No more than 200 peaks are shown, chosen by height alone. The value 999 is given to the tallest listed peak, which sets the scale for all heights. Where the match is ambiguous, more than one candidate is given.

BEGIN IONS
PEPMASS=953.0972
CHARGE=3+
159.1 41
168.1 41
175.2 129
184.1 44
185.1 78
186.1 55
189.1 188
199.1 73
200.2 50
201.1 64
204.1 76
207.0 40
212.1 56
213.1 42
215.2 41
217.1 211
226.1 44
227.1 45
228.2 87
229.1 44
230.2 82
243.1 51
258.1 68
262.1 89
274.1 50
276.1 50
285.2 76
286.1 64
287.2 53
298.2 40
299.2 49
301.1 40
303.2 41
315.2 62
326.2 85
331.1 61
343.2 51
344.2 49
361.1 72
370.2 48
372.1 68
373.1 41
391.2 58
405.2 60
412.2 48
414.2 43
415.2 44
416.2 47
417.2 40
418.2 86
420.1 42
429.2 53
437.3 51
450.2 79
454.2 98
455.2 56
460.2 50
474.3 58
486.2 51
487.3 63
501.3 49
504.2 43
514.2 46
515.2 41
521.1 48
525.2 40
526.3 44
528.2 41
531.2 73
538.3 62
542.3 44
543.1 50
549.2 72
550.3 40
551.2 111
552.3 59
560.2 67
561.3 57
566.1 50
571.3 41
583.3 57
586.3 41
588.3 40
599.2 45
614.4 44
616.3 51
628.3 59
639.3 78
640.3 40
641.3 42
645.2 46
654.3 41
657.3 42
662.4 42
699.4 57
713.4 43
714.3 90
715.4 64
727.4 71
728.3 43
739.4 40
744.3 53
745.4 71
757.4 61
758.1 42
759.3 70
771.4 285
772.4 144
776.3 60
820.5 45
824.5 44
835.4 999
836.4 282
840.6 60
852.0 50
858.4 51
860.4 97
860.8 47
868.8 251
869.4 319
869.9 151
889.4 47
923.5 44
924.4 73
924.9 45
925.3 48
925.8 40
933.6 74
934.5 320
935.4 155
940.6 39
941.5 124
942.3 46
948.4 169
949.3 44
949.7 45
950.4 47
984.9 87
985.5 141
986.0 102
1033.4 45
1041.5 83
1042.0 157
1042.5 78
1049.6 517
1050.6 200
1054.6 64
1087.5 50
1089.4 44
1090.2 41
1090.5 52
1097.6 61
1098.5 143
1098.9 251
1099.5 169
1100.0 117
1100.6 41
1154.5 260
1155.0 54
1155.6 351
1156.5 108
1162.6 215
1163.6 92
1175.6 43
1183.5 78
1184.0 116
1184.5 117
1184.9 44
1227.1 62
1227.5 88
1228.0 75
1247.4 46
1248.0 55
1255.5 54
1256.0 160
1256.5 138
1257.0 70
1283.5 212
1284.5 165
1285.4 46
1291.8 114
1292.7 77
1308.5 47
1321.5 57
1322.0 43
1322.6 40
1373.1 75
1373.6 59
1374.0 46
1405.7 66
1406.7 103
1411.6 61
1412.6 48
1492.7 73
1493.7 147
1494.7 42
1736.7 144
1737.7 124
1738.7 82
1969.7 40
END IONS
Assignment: LCMGSGLNLCEPNNKEGYYGYTGAFR, 99%
Mods: none
Elemental formula: C124H185N33O39S3
Bonds covered: 19 of 25
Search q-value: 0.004
Fragment matches:
y1 +R: 175.2
y4 +GAF: 450.2
y5 +T: 551.2
y6 +Y: 714.3
y7 +G: 771.4
y8 +Y: 934.5
y9 +Y: 1097.6
y10 +G: 1154.5
y11 +E: 1283.5
y12 +K: 1411.6
y15 +PNN: 1736.7
y15 2+: 869.4
y17 2+ +CE: 984.9
y18 2+ +L: 1041.5
y19 2+ +N: 1098.9
y20 2+ +L: 1155.0
y21 2+ +G: 1184.0
y22 2+ +S: 1227.5
y23 2+ +G: 1256.0
b2 +LC: 217.1
b4 +MG: 405.2
b6 +SG: 549.2
b8 +LN: 776.3
b9 +L: 889.4
b6-H2O: 531.2
b8-NH3: 759.3
a2: 189.1
y7 iso1: 772.4
y8 iso1: 935.4
y11 iso1: 1284.5
y12 iso1: 1412.6
y15 iso1: 1737.7

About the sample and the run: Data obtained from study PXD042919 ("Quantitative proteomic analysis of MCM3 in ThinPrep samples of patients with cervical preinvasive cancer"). Sample from Homo sapiens. The peptides come from proteins digested with trypsin. Low-resolution MS/MS; allow 0.5 m/z on fragment masses.